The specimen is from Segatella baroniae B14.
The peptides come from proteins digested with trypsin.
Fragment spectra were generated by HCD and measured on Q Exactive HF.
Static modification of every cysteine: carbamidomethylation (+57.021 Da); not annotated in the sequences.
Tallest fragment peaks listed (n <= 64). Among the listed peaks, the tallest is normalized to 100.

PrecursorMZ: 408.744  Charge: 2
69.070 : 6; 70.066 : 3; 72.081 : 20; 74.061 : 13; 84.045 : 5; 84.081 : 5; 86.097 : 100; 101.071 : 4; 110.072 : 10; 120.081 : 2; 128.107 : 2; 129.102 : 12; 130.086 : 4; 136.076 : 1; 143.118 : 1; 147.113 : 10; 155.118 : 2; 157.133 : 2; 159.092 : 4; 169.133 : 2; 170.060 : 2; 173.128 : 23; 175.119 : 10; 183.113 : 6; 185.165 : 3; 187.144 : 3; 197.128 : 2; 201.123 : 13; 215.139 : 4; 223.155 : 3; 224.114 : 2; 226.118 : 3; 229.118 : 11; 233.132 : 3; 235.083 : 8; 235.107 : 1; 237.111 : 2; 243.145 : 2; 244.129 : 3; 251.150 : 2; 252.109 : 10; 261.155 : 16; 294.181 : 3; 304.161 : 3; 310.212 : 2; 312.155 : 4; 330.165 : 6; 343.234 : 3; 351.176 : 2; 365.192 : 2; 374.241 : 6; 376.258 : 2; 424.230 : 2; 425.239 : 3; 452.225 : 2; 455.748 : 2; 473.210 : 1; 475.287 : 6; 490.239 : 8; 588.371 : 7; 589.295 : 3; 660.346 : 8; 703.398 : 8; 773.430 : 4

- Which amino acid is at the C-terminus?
  Lysine [K].

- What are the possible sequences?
  IDLTINK (confidence 99%)

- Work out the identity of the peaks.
  - immonium T, 74.061
- immonium K-NH3, 84.081
- immonium L/I, 86.097
- y1-H2O, 129.102
- y1-NH3, 130.086
- y1, 147.113
- internal LT-CO, 187.144
- internal LT-H2O, 197.128
- a2, 201.123
- internal LT, 215.139
- b2, 229.118
- y2-H2O, 243.145
- y2-NH3, 244.129
- y2, 261.155
- internal DLT-H2O, 312.155
- internal DLT, 330.165
- y3, 374.241
- b4-H2O, 425.239
- y4, 475.287
- y5, 588.371
- y6, 703.398
Likely interfering peptide: TVNHIAVWER [z=3] - y1 175.119, y2 304.161, b4 452.225, y3 490.239, y5 660.346, y6 773.430